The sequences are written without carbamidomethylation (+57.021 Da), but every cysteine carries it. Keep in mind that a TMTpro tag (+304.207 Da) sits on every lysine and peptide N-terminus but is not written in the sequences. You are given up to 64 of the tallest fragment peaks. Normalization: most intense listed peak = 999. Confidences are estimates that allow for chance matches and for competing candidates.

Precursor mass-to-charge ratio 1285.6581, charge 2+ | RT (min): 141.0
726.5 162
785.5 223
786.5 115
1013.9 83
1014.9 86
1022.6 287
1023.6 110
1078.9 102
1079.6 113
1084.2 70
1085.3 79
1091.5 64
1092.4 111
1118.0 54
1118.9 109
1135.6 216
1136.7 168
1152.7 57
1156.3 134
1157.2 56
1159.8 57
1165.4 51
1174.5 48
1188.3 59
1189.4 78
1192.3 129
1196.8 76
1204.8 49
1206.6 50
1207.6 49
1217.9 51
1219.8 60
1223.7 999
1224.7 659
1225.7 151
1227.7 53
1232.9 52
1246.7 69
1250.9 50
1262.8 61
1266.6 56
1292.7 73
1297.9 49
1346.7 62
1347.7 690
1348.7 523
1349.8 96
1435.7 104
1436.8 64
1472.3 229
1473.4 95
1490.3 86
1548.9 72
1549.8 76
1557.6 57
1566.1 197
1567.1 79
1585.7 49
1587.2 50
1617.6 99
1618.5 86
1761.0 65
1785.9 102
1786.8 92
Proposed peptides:
1. SELCLDLPDPPEDPVALETR (0.90)
Molecular formula: C105[13C]7H181N25[15N]2O39S; Mass error: +4.3 ppm; Intensity explained: 55%; Cleavages seen: 4 of 19; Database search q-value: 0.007; Organism: Homo sapiens
Peak identities:
* 785.5 = y7
* 1223.7 = y11
* 1435.7 = y13
* 1548.9 = y14
* 1022.6 = b6
* 1135.6 = b7
* 1347.7 = b9
* 1785.9 = b13
* 1206.6 = y11-NH3
* 1204.8 = a8
* 786.5 = y7 iso1
* 1023.6 = b6 iso1
* 1136.7 = b7 iso1
* 1224.7 = y11 iso1
* 1348.7 = b9 iso1
* 1436.8 = y13 iso1
* 1549.8 = y14 iso1
* 1786.8 = b13 iso1

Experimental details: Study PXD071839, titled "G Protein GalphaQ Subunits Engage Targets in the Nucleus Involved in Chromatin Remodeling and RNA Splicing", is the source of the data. The sample analysed here came from Homo sapiens. Sample conditions: strain: HEK293A; material: cells; extract: streptavidin pulldown of biotinylated proteins; multiplexed conditions: Galphaq(Q209L)-TurboID, Galphaq(wild type)-TurboID, TurboID-CaaX control. Protein digestion was performed with trypsin. The mass spectrometer used was Orbitrap Fusion, with CID as the fragmentation method. Fragment m/z values are accurate only to about 0.5.